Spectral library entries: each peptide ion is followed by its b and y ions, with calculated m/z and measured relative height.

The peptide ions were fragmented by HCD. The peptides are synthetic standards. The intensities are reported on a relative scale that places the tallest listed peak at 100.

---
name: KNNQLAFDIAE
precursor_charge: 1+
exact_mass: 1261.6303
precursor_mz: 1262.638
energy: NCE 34
mz: [219.098, 243.145, 357.188, 485.247, 594.277, 598.331, 669.368, 778.398, 816.436, 931.463, 1044.547, 1115.584]
int: [3, 11, 17, 27, 3, 64, 65, 2, 54, 100, 44, 21]
annotation: ["y2", "b2", "b3", "b4", "y5", "b5", "b6", "y7", "b7", "b8", "b9", "b10"]

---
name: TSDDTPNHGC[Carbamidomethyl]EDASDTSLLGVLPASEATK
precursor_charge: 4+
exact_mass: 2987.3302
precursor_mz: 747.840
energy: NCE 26
mz: [189.087, 304.114, 352.185, 408.727, 419.141, 520.189, 606.309, 665.236, 700.755, 703.362, 801.784, 816.446, 852.308, 895.824, 915.515, 925.365, 952.366, 972.536, 1008.908, 1037.419, 1085.620, 1086.953, 1487.534]
int: [13, 4, 17, 5, 3, 4, 3, 3, 5, 100, 6, 22, 11, 19, 4, 3, 17, 49, 8, 30, 8, 12, 2]
annotation: ["b2", "b3", "y7++", "y8++", "b4", "b5", "y6", "b12++", "b13++", "y7", "b15++", "y8", "b16++", "b17++", "y9", "b9", "b18++", "y10", "b19++", "b20++", "y11", "b21++", "b14"]

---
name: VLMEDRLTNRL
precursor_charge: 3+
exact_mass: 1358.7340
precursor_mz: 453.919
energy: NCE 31
mz: [132.102, 213.160, 386.743, 444.257, 503.294, 508.778, 574.298, 616.378, 630.840]
int: [5, 6, 13, 13, 4, 9, 100, 3, 46]
annotation: ["y1", "b2", "y6++", "y7++", "y4", "y8++", "y9++", "y5", "y10++"]

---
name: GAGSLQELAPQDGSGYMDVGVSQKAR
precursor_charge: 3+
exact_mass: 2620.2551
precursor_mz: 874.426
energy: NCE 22
mz: [129.066, 175.119, 186.087, 246.156, 273.119, 373.219, 386.203, 422.754, 480.267, 514.262, 589.342, 627.319, 643.305, 655.830, 699.346, 727.856, 745.432, 756.389, 785.370, 827.426, 844.500, 849.399, 897.926, 924.479, 933.444, 959.527, 989.986, 1054.507, 1090.567, 1118.537, 1175.079]
int: [1, 2, 1, 1, 4, 3, 8, 2, 1, 5, 2, 1, 8, 1, 2, 4, 5, 12, 2, 23, 3, 2, 100, 1, 47, 2, 21, 19, 2, 14, 2]
annotation: ["b2", "y1", "b3", "y2", "b4", "y7++", "b5", "y8++", "y9++", "b6", "y5", "y11++", "b7", "y12++", "y13++", "y14++", "y7", "b8", "y15++", "b9", "y8", "y16++", "y17++", "b10", "y18++", "y9", "y19++", "y20++", "y10", "y21++", "y22++"]

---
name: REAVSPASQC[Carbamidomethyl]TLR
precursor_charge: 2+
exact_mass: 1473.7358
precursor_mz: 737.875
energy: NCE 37
mz: [175.119, 286.151, 288.203, 320.674, 356.193, 389.251, 399.709, 456.257, 543.289, 549.281, 677.340, 711.378, 764.372, 798.410, 926.469, 932.462, 1019.494, 1118.562, 1187.547, 1189.599, 1300.631, 1318.642]
int: [100, 20, 17, 16, 13, 17, 10, 31, 60, 13, 12, 42, 23, 23, 40, 68, 72, 25, 17, 54, 19, 55]
annotation: ["y1", "b2", "y2", "b6++", "b7++", "y3", "b8++", "b4", "b5", "y4", "y5", "b7", "y6", "b8", "b9", "y8", "y9", "y10", "b11", "y11", "b12", "y12"]

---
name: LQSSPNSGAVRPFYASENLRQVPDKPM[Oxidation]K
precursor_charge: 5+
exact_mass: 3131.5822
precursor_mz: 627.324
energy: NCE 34
mz: [147.113, 242.150, 294.148, 329.182, 366.191, 391.201, 416.214, 447.915, 513.267, 519.296, 634.323, 671.349, 671.369, 714.342, 731.376, 731.381, 735.890, 764.404, 779.406, 788.083, 801.412, 807.090, 814.925, 830.444, 836.101, 874.115, 896.437, 896.457, 906.466, 1018.517]
int: [18, 100, 12, 14, 8, 84, 8, 2, 3, 41, 4, 10, 10, 2, 33, 33, 7, 15, 15, 14, 7, 21, 11, 16, 38, 41, 8, 8, 19, 6]
annotation: ["y1", "b2", "y2", "b3", "y6++", "y3", "b4", "y11+++", "b5", "y4", "y5", "b13++", "y11++", "b7", "y6", "y18+++", "y12++", "y19+++", "y13++", "y20+++", "b22+++", "y21+++", "y14++", "y7", "y22+++", "y23+++", "b17++", "y15++", "y24+++", "y17++"]

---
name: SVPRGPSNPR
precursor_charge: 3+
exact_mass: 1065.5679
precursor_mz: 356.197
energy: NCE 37
mz: [175.119, 187.108, 272.172, 392.215, 440.741, 473.247, 490.275, 570.299, 627.321]
int: [40, 13, 35, 11, 100, 9, 8, 18, 73]
annotation: ["y1", "b2", "y2", "y7++", "y8++", "y4", "y9++", "y5", "y6"]

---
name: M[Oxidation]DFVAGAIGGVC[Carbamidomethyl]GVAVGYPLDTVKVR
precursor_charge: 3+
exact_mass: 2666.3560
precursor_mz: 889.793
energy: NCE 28
mz: [175.119, 263.070, 274.187, 402.282, 410.138, 464.285, 509.206, 545.816, 574.327, 580.244, 602.398, 623.861, 637.265, 659.380, 708.302, 717.425, 817.440, 821.386, 895.485, 923.996, 927.562, 935.429, 980.538, 1016.056, 1034.498, 1044.567, 1080.086, 1090.625, 1129.620, 1147.647, 1203.154, 1246.715, 1260.668, 1317.753, 1473.842, 1633.873]
int: [14, 54, 5, 3, 88, 14, 28, 4, 6, 17, 12, 4, 4, 6, 15, 4, 11, 13, 14, 48, 51, 4, 28, 13, 10, 60, 100, 12, 38, 55, 11, 19, 6, 26, 7, 5]
annotation: ["y1", "b2", "y2", "y3", "b3", "y8++", "b4", "y9++", "y10++", "b5", "y5", "y11++", "b6", "y12++", "b7", "y6", "y15++", "b8", "y17++", "y18++", "y8", "b10", "y19++", "y20++", "b11", "y21++", "y22++", "y9", "y23++", "y10", "y24++", "y11", "y25++", "y12", "y14", "y15"]

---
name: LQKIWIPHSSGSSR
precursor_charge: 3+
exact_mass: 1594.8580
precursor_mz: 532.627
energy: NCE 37
mz: [175.119, 242.150, 335.208, 359.167, 370.245, 406.204, 407.694, 464.236, 483.329, 493.237, 557.275, 580.269, 669.408, 677.865, 717.327, 782.492, 814.380, 927.464, 1113.544, 1226.628]
int: [10, 16, 3, 20, 4, 4, 32, 3, 5, 13, 1, 51, 2, 3, 16, 1, 100, 9, 11, 1]
annotation: ["y1", "b2", "b5++", "y7++", "b3", "y4", "y8++", "y9++", "b4", "y5", "y10++", "y6", "b5", "y12++", "y7", "b6", "y8", "y9", "y10", "y11"]

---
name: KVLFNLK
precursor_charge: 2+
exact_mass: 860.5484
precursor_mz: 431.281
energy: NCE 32
mz: [147.113, 228.171, 260.197, 261.158, 341.255, 374.240, 521.308, 602.366, 634.392, 715.450, 733.461]
int: [22, 7, 17, 9, 4, 28, 35, 3, 100, 4, 68]
annotation: ["y1", "b2", "y2", "y4++", "b3", "y3", "y4", "b5", "y5", "b6", "y6"]

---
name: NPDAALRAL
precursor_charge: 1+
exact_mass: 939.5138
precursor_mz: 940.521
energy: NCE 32
mz: [212.103, 398.167, 469.204, 582.288, 614.398, 729.425, 738.389, 809.426]
int: [6, 11, 18, 5, 100, 22, 18, 9]
annotation: ["b2", "b4", "b5", "b6", "y6", "y7", "b7", "b8"]

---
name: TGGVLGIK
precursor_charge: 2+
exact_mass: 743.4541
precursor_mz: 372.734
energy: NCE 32
mz: [147.113, 159.076, 216.098, 260.197, 265.189, 315.166, 317.218, 430.302, 529.371, 586.392, 643.414]
int: [81, 51, 27, 64, 1, 4, 75, 73, 12, 52, 100]
annotation: ["y1", "b2", "b3", "y2", "y5++", "b4", "y3", "y4", "y5", "y6", "y7"]

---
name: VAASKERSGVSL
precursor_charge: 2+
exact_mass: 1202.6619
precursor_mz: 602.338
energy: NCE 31
mz: [132.102, 171.113, 219.134, 242.150, 329.182, 438.251, 443.741, 481.767, 493.275, 517.285, 536.791, 552.804, 586.320, 618.357, 742.421, 747.400, 875.495, 886.474, 962.527, 985.543, 1033.564, 1104.601]
int: [8, 68, 36, 26, 7, 8, 7, 27, 23, 79, 13, 100, 3, 11, 4, 52, 37, 15, 64, 18, 74, 14]
annotation: ["y1", "b2", "y2", "b3", "b4", "y8++", "b9++", "y9++", "b10++", "y10++", "b11++", "y11++", "b6", "y6", "b7", "y7", "y8", "b9", "y9", "b10", "y10", "y11"]